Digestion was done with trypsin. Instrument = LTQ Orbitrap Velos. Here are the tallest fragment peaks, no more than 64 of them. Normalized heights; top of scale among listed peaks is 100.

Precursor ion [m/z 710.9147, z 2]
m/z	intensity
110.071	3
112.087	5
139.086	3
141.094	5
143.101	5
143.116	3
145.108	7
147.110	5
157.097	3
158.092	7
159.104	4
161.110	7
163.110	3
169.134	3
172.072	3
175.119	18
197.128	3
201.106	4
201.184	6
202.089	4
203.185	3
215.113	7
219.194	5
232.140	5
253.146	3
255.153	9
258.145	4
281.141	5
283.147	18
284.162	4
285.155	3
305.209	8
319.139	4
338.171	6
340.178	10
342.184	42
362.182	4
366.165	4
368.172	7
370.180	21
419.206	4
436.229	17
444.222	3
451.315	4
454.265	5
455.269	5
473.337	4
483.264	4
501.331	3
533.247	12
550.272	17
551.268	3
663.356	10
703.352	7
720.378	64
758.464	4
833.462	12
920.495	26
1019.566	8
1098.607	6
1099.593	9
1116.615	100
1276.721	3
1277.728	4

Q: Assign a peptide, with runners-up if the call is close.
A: [+304.2054]-PVSLGINGFGR (secure)

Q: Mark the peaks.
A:
y1: 175.119
y2: 232.140
y4: 436.229
y5: 550.272
y6: 663.356
y7: 720.378
y8: 833.462
y9: 920.495
y10: 1019.566
b2: 501.331
b5: 758.464
y1-NH3: 158.092
y2-NH3: 215.113
y3-NH3: 362.182
y4-NH3: 419.206
y5-NH3: 533.247
y7-NH3: 703.352
a2: 473.337
SLG internal: 258.145
GIN internal: 285.155
NGF internal: 319.139
imm(R-NH3): 112.087

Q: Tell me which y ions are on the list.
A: y1, y2, y4, y5, y6, y7, y8, y9 and y10.

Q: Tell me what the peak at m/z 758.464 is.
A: m/z 758.464, ion b5, the first 5 residues (PVSLG), charge 1+.

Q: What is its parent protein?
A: Glyceraldehyde-3-phosphate dehydrogenase (GapC2, Q9M7R3), residues 2 to 12 (shared; other genes: 1).

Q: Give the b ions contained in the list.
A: b2 and b5.